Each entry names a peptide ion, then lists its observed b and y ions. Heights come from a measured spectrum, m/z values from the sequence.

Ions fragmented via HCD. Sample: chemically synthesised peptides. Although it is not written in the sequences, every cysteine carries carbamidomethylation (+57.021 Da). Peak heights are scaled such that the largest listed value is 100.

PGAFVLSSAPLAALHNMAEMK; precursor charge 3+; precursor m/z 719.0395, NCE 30
* 226.119 (100%) <b3+>
* 373.187 (100%) <b4+>
* 663.339 (96%) <y12++>
* 472.255 (78%) <b5+>
* 842.431 (76%) <y16++>
* 785.889 (67%) <y15++>
* 1325.670 (47%) <y12+>
* 155.081 (42%) <b2+>
* 278.153 (40%) <y2+>
* 1044.496 (36%) <y9+>
* 147.113 (33%) <y1+>
* 585.340 (33%) <b6+>
* 891.966 (33%) <y17++>
* 830.441 (29%) <b9+>
* 742.373 (27%) <y14++>
* 973.459 (27%) <y8+>
* 698.857 (24%) <y13++>
* 723.316 (24%) <y6+>
* 965.500 (20%) <y18++>
* 1115.534 (20%) <y10+>
* 558.270 (16%) <y10++>
* 430.691 (13%) <y7++>
* 478.233 (11%) <y4+>
* 672.372 (11%) <b7+>
* 609.273 (4%) <y5+>
* 927.493 (4%) <b10+>
* 1228.618 (4%) <y11+>
* 407.196 (2%) <y3+>

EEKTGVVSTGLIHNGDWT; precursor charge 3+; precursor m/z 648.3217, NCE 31
* 120.066 (100%) <y1+>
* 819.410 (56%) <b16++>
* 644.325 (28%) <b6+>
* 306.145 (22%) <y2+>
* 1012.485 (19%) <y9+>
* 743.393 (15%) <b7+>
* 729.295 (14%) <y6+>
* 842.379 (13%) <y7+>
* 488.235 (11%) <b4+>
* 955.463 (10%) <y8+>
* 912.450 (9%) <b17++>
* 387.187 (7%) <b3+>
* 733.386 (7%) <b14++>
* 1113.532 (7%) <y10+>
* 1200.564 (7%) <y11+>
* 650.320 (6%) <y12++>
* 988.495 (6%) <b10+>
* 259.092 (5%) <b2+>
* 545.257 (5%) <b5+>
* 676.364 (5%) <b13++>
* 830.425 (5%) <b8+>
* 1101.579 (4%) <b11+>
* 1214.663 (4%) <b12+>
* 761.897 (3%) <b15++>
* 322.666 (2%) <b6++>
* 372.200 (2%) <b7++>
* 551.293 (2%) <b11++>

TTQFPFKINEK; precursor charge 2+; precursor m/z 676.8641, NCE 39
* 875.499 (100%) <y7+>
* 390.198 (54%) <y3+>
* 503.282 (54%) <y4+>
* 631.377 (38%) <y5+>
* 147.113 (26%) <y1+>
* 778.446 (25%) <y6+>
* 203.103 (21%) <b2+>
* 1022.567 (20%) <y8+>
* 438.253 (18%) <y7++>
* 331.161 (13%) <b3+>
* 478.230 (7%) <b4+>
* 389.727 (2%) <y6++>
* 1150.625 (2%) <y9+>

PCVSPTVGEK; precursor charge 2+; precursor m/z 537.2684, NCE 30
* 816.446 (100%) <y8+>
* 258.091 (89%) <b2+>
* 717.378 (89%) <y7+>
* 976.477 (74%) <y9+>
* 630.346 (42%) <y6+>
* 357.159 (25%) <b3+>
* 333.177 (19%) <y3+>
* 408.727 (18%) <y8++>
* 147.113 (17%) <y1+>
* 488.742 (11%) <y9++>
* 444.191 (10%) <b4+>
* 432.245 (7%) <y4+>
* 642.292 (6%) <b6+>
* 276.155 (3%) <y2+>
* 533.293 (3%) <y5+>
* 741.360 (2%) <b7+>

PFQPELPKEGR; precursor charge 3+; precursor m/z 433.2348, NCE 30
* 586.331 (100%) <y5+>
* 463.259 (74%) <y8++>
* 925.510 (52%) <y8+>
* 293.669 (41%) <y5++>
* 373.187 (33%) <b3+>
* 245.128 (21%) <b2+>
* 489.278 (20%) <y4+>
* 699.415 (18%) <y6+>
* 232.140 (16%) <y2+>
* 361.183 (15%) <y3+>
* 599.282 (13%) <b5+>
* 828.457 (11%) <y7+>
* 350.211 (10%) <y6++>
* 470.240 (6%) <b4+>
* 600.822 (6%) <y10++>
* 175.119 (5%) <y1+>
* 414.732 (3%) <y7++>
* 527.288 (3%) <y9++>
* 712.366 (3%) <b6+>

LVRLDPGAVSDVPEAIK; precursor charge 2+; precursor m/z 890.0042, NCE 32
* 597.372 (100%) <b5+>
* 1123.611 (98%) <b11+>
* 1222.679 (53%) <b12+>
* 557.329 (50%) <y5+>
* 1182.636 (33%) <y12+>
* 656.398 (18%) <y6+>
* 1519.812 (17%) <b15+>
* 147.113 (16%) <y1+>
* 331.234 (16%) <y3+>
* 260.197 (14%) <y2+>
* 822.483 (14%) <b8+>
* 562.309 (12%) <b11++>
* 1448.774 (12%) <b14+>
* 461.279 (10%) <b9++>
* 921.552 (9%) <b9+>
* 611.843 (6%) <b12++>
* 1632.896 (6%) <b16+>
* 411.745 (5%) <b8++>
* 858.457 (5%) <y8+>
* 369.261 (4%) <b3+>
* 1008.584 (4%) <b10+>
* 213.160 (3%) <b2+>
* 504.795 (2%) <b10++>
* 771.425 (2%) <y7+>
* 1297.663 (2%) <y13+>
* 660.370 (1%) <b13++>
* 760.409 (1%) <b15++>

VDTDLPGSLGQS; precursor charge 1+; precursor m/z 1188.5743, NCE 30
* 645.320 (100%) <y7+>
* 431.177 (11%) <b4+>
* 544.261 (8%) <b5+>
* 785.368 (7%) <b8+>
* 758.404 (5%) <y8+>
* 215.103 (4%) <b2+>
* 404.214 (3%) <y4+>
* 898.452 (3%) <b9+>
* 234.108 (2%) <y2+>
* 291.130 (2%) <y3+>
* 316.150 (2%) <b3+>
* 491.246 (2%) <y5+>
* 641.314 (2%) <b6+>
* 548.267 (1%) <y6+>